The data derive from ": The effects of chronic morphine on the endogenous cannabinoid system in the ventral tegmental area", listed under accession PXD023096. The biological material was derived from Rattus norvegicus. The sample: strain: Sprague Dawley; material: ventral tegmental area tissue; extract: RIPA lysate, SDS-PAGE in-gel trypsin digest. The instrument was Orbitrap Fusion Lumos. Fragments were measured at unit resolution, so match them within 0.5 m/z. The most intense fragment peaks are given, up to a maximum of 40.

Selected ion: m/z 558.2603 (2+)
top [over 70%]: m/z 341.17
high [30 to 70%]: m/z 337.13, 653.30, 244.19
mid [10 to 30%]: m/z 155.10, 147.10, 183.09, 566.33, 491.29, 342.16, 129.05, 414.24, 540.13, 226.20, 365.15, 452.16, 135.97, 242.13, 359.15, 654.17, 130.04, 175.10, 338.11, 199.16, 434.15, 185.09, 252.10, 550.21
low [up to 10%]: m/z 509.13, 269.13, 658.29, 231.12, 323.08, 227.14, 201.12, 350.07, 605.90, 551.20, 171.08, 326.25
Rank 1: (-17.03)-QAS(+79.97)ISGPAPPK
Estimated probability: 0.99
Theoretical neutral mass: 1114.5060 Da | Precursor mass error: +0.1 ppm | Organism: Rattus norvegicus | Order not shown by the fragments: Q1-A2, G6-A8
Identified fragments: y1 = 147.10, y2 = 244.19, y3 = 341.17, y6 = 566.33, y7 = 653.30, b2 = 183.09, b3 = 350.07, b5 = 550.21, y1-H2O = 129.05, y2-H2O = 226.20, b3-H3PO4 = 252.10, b4-H3PO4 = 365.15, b5-H3PO4 = 452.16, a2 = 155.10, y7 M+1 = 654.17